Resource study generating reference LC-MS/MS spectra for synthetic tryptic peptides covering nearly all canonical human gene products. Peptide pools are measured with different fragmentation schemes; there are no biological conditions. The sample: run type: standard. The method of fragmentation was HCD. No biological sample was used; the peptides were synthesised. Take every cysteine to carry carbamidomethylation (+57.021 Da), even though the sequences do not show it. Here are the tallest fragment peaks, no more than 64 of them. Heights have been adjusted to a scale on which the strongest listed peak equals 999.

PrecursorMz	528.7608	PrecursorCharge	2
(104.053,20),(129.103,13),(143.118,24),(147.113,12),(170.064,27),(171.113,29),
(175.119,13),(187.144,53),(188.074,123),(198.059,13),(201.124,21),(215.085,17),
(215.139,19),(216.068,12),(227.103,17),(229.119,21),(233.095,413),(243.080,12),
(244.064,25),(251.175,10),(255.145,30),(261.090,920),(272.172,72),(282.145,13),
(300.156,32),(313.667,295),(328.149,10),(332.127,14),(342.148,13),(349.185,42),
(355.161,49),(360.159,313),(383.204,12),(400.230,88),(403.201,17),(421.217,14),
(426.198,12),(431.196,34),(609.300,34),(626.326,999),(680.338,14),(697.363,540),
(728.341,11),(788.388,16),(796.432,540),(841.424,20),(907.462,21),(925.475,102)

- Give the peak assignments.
  175.119: y1 +R, 272.172: y2 +P, 400.230: y3 +Q, 626.326: y5 +PE, 313.667: y5²⁺, 697.363: y6 +A, 349.185: y6²⁺, 796.432: y7 +V, 925.475: y8 +E, 261.090: b2 +ME, 360.159: b3 +V, 431.196: b4 +A, 255.145: y2-NH3, 383.204: y3-NH3, 609.300: y5-NH3, 680.338: y6-NH3, 907.462: y8-H2O, 243.080: b2-H2O, 342.148: b3-H2O, 233.095: a2, 403.201: a4, 143.118: internal-VA-CO, 171.113: internal-VA, 201.124: internal-EV-CO, 227.103: internal-PE, 229.119: internal-EV, 282.145: internal-EVA-H2O, 300.156: internal-EVA, 355.161: internal-PEQ, 426.198: internal-APEQ, 104.053: imm(M)

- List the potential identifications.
  MEVAPEQPR
Certainty: 99%

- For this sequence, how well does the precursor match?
  Computed m/z 528.7608, giving +0.1 ppm error.

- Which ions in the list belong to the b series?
  b2, b3 and b4.